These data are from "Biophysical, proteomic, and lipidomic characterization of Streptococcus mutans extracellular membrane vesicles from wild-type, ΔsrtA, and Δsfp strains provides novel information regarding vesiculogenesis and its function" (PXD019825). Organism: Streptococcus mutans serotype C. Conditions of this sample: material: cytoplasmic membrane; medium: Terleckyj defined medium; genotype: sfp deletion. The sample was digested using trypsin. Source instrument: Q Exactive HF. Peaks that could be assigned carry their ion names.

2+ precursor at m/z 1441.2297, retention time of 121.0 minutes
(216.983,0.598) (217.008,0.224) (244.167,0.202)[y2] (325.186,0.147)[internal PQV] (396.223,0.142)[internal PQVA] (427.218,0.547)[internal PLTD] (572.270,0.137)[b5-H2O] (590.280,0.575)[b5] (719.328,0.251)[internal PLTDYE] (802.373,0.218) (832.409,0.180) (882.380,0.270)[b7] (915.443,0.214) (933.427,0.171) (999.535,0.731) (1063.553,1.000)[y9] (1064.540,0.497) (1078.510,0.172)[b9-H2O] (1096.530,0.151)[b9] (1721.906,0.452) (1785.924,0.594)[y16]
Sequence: YPLTDYELTPQVAIVDPEFVM[Oxidation]TVPK (weak, 60%)
Precursor neutral mass: 2880.445 Da